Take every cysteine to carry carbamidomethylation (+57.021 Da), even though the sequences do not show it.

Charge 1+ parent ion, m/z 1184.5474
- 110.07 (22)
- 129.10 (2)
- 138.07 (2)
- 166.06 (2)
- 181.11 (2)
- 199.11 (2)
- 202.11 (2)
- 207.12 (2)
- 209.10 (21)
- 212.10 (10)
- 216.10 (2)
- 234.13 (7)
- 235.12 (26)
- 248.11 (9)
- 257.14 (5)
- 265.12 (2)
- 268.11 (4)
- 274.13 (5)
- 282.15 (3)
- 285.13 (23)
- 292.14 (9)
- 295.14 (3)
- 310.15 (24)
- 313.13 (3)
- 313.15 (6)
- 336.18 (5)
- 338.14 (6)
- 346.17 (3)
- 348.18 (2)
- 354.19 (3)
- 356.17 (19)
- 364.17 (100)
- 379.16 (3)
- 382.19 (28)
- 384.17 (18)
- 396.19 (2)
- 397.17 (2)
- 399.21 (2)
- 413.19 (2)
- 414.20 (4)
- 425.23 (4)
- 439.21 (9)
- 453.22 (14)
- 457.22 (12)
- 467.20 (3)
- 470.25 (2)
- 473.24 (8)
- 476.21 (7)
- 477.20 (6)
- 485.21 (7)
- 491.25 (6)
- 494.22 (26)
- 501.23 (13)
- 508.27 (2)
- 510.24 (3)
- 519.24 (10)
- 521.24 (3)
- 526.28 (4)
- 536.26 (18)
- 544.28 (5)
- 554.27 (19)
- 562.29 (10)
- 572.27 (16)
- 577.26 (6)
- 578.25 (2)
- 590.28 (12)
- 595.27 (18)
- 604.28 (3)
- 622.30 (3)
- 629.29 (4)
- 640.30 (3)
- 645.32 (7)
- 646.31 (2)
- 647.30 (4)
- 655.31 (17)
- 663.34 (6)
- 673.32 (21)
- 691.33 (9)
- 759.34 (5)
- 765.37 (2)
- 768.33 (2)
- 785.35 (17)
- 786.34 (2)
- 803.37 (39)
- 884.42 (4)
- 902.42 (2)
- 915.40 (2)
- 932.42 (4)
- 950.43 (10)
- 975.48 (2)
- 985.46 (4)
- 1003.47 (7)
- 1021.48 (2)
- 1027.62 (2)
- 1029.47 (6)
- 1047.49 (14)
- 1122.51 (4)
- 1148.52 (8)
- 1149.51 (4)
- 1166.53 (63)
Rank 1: HPFHATPNTY - 0.99
Elemental formula: C55H73N15O15; Calculated monoisotopic mass: 1183.5411 Da; Bond coverage: 9 of 9; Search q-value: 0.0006; Observed mass: 1183.540 Da; Stretches of unproven order: none
Fragment matches:
p-H2O: 1166.53
y7: 803.37
b3: 382.19
y4: 494.22
b2: 235.12
internal HAT: 310.15
internal FH: 285.13
immonium H: 110.07
internal HA: 209.10
b6-H2O: 673.32
internal PFHAT: 554.27
internal FHA: 356.17
y5: 595.27
y7-H2O: 785.35
b5-H2O: 572.27
internal PFHA: 453.22
y9: 1047.49
internal FHAT: 457.22
b5: 590.28
y8: 950.43
b4: 519.24
a5: 562.29
internal PN: 212.10
b6: 691.33
internal HAT-H2O: 292.14
b9: 1003.47
y4-H2O: 476.21
internal TPN: 313.15
a6: 663.34
y5-H2O: 577.26
a4: 491.25
y9-H2O: 1029.47
internal FH-CO: 257.14
internal TPNT: 414.20
b8-H2O: 884.42
y8-H2O: 932.42
b9-H2O: 985.46
internal TPN-H2O: 295.14
y3-H2O: 379.16
a3: 354.19
y2-H2O: 265.12
y7-NH3: 786.34
y5-NH3: 578.25
internal HA-CO: 181.11
b8: 902.42
y3: 397.17
internal TP: 199.11
a9: 975.48
internal NT: 216.10
a2: 207.12

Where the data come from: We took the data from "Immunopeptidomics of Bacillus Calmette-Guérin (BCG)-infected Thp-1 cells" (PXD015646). The analysis was done without digesting the sample with a protease. The spectra were recorded on Orbitrap Fusion Lumos.